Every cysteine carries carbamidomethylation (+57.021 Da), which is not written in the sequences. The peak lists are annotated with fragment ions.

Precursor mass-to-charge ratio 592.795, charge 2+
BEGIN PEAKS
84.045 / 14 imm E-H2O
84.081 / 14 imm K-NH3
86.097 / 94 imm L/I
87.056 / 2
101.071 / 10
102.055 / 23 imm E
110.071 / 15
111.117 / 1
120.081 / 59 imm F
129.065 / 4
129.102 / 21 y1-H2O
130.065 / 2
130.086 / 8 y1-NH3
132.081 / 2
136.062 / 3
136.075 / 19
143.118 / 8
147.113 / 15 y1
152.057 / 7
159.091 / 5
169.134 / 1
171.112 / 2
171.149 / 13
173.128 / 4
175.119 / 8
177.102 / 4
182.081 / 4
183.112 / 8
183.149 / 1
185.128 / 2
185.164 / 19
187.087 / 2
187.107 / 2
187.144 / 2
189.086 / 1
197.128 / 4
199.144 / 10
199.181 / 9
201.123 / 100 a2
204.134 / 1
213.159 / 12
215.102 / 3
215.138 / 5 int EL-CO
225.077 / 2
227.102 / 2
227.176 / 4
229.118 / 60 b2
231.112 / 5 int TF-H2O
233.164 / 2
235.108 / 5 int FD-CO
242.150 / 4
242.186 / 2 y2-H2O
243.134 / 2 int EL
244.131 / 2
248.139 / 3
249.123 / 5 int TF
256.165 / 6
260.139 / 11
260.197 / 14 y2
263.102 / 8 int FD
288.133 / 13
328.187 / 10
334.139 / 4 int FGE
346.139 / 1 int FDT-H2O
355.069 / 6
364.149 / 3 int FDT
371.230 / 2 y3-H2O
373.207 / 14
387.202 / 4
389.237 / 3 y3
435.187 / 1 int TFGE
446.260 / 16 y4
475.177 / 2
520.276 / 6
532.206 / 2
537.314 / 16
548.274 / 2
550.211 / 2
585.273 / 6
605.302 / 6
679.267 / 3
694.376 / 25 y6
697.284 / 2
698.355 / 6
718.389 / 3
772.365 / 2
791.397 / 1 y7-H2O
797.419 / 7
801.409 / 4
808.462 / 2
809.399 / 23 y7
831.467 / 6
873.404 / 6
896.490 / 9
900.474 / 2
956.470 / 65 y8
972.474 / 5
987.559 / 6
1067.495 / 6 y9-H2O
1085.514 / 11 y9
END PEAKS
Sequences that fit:
* VEFDTFGELK (near certain, 99%)
Chemical formula: C55H81N11O18
Matched intensity: 62%
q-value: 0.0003
Source protein: Fumarate hydratase, mitochondrial (Fh, P97807)
Organism: Mus musculus
Observed mass: 1183.575 Da

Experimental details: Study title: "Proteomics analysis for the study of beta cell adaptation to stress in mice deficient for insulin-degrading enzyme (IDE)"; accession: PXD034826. Sample organism: Mus musculus. Sample details: strain: NOD; material: pancreatic islets. Digestion enzyme: trypsin. Run on timsTOF. Note that fragments of known charge are reported as if singly charged.